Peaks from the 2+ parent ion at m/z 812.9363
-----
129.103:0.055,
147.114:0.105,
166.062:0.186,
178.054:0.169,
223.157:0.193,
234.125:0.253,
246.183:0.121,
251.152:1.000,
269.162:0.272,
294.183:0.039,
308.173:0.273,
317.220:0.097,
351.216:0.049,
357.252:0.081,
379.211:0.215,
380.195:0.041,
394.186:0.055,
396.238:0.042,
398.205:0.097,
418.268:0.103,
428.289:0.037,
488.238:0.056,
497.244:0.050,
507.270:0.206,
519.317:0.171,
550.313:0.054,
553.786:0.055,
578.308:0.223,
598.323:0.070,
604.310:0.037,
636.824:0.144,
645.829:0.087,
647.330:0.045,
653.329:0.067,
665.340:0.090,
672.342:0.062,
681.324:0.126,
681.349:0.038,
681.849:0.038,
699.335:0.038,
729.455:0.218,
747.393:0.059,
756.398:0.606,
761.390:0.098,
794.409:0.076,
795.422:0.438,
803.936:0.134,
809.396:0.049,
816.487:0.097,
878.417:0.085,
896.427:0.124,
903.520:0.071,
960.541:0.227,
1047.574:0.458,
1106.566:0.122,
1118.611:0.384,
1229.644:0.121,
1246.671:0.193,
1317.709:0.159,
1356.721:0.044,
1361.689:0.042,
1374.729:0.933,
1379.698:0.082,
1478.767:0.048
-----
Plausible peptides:
1) LHGAQASGSSPITTAVK - firm
Formula: C69H117N21O24
Mass error: +0.0 ppm
Share of listed intensity explained: 77%
Backbone bonds with an ion: 16 of 16
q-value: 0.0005
Protein: Threonine synthase (thrC, Q1PUL7)
Stretches of unproven order: none
Ions assigned: 129.103 -> y(1)-H2O, 147.114 -> y(1), 223.157 -> a(2), 246.183 -> y(2), 251.152 -> b(2), 308.173 -> b(3), 317.220 -> y(3), 351.216 -> a(4), 379.211 -> b(4), 394.186 -> int HGAQ, 418.268 -> y(4), 488.238 -> b(11)-H2O++, 497.244 -> b(11)++, 507.270 -> b(5), 519.317 -> y(5), 550.313 -> a(6), 553.786 -> b(12)++, 578.308 -> b(6), 604.310 -> b(13)++, 645.829 -> b(14)-H2O++, 647.330 -> b(7)-H2O, 665.340 -> b(7), 681.349 -> b(15)-H2O++, 681.849 -> b(15)-H2O++ 13C, 729.455 -> y(7), 747.393 -> y(16)-H2O++, 756.398 -> y(16)++, 803.936 -> prec-H2O++, 809.396 -> b(9), 816.487 -> y(8), 878.417 -> b(10)-H2O, 896.427 -> b(10), 903.520 -> y(9), 960.541 -> y(10), 1047.574 -> y(11), 1106.566 -> b(12), 1118.611 -> y(12), 1229.644 -> y(13)-NH3, 1246.671 -> y(13), 1317.709 -> y(14), 1356.721 -> y(15)-H2O, 1361.689 -> b(15)-H2O, 1374.729 -> y(15), 1379.698 -> b(15), 1478.767 -> b(16)

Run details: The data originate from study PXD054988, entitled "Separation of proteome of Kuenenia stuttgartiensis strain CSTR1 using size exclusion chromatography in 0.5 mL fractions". Organism(s): Candidatus Kuenenia stuttgartensis. The proteins underwent trypsin digestion. Spectra were recorded on Orbitrap Fusion using HCD fragmentation.